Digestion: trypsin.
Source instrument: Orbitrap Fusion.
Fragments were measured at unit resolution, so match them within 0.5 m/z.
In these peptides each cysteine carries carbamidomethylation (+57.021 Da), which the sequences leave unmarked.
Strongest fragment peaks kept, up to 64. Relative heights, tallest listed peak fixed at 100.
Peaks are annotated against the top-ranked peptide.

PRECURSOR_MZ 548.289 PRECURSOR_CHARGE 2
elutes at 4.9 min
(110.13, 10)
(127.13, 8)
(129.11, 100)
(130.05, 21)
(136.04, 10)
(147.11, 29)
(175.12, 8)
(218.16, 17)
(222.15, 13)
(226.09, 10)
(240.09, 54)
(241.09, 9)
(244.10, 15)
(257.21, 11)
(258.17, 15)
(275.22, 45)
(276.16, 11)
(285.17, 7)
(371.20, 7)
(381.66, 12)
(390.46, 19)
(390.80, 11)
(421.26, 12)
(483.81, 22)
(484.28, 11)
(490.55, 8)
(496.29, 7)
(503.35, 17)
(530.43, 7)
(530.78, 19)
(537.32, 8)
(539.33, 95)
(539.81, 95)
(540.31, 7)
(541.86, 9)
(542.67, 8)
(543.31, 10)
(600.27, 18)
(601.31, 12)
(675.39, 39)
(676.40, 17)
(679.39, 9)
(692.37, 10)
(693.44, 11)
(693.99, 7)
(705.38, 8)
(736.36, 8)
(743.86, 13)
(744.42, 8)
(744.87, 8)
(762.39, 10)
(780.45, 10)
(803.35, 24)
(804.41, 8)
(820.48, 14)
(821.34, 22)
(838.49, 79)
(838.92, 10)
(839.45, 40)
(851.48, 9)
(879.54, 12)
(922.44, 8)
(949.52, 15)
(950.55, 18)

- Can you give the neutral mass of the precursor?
  The calculation (m/z − 1.00728) × 2 returns 1094.563 Da.

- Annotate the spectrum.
  147.11 y1 +K; 275.22 y2 +K; 503.35 y4 +LD; 675.39 y6 +GD; 838.49 y7 +Y; 483.81 y8^2 +K; 258.17 b2 +EK; 421.26 b3 +Y; 821.34 b7; 949.52 b8 +K; 129.11 y1-H2O; 257.21 y2-H2O; 820.48 y7-H2O; 803.35 b7-H2O; 240.09 b2-H2O or b4^2; 539.33 parent-H2O^2; 136.04 immonium Y; 676.40 y6+i

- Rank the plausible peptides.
  EKYGDLDKK
Confidence in the match: 99%
Close rivals: -